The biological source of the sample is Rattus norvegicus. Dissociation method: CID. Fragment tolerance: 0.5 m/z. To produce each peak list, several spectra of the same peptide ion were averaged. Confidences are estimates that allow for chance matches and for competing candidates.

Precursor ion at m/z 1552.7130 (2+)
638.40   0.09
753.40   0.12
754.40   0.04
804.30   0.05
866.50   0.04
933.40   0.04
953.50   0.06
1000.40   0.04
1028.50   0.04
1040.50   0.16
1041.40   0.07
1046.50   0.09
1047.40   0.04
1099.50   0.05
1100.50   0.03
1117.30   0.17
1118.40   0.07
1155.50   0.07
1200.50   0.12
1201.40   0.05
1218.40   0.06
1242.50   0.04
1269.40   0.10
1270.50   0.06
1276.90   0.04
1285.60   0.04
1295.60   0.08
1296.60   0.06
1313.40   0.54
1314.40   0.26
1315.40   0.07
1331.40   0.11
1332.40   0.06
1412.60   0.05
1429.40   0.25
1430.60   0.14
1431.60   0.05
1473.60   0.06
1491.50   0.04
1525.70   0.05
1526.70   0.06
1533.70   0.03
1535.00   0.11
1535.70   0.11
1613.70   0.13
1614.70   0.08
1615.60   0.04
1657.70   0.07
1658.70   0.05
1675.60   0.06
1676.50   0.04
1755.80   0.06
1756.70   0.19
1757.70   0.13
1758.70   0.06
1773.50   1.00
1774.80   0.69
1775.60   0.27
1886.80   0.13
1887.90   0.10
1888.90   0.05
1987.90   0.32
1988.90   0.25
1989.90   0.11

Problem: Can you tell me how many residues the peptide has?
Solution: A total of 28 residues.

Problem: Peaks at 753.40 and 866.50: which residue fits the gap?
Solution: Peak-to-peak difference 113.10; matches leucine or isoleucine (L/I), residue mass 113.08.

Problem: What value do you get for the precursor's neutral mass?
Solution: Using (m/z − 1.00728) × 2, the mass is 3103.411 Da.

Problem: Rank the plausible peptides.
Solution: AGQYDGLVELATIC(cam)ALC(cam)NDSSLDFNETK (0.99)

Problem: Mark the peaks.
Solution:
* 638.40 = y5
* 753.40 = y6
* 754.40 = y6 isotope
* 804.30 = b8
* 866.50 = y7
* 933.40 = b9
* 953.50 = y8
* 1028.50 = b10-H2O
* 1040.50 = y9
* 1041.40 = y9 isotope
* 1046.50 = b10
* 1047.40 = b10 isotope
* 1099.50 = b11-H2O
* 1117.30 = b11
* 1118.40 = b11 isotope
* 1155.50 = y10
* 1200.50 = b12-H2O or y21++
* 1218.40 = b12
* 1269.40 = y11
* 1270.50 = y11 isotope
* 1285.60 = y23++
* 1331.40 = b13
* 1332.40 = b13 isotope
* 1412.60 = y12-NH3
* 1429.40 = y12
* 1430.60 = y12 isotope
* 1473.60 = b14-H2O
* 1491.50 = b14
* 1525.70 = y13-NH3
* 1613.70 = y14
* 1614.70 = y14 isotope
* 1657.70 = b16-H2O
* 1755.80 = y15-H2O
* 1756.70 = y15-NH3
* 1757.70 = y15-NH3 isotope
* 1773.50 = y15
* 1886.80 = y16
* 1887.90 = y16 isotope
* 1987.90 = y17
* 1988.90 = y17 isotope

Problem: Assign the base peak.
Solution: m/z 1773.50 is identified as y15, representing the last 15 residues (CALCNDSSLDFNETK), charge 1+.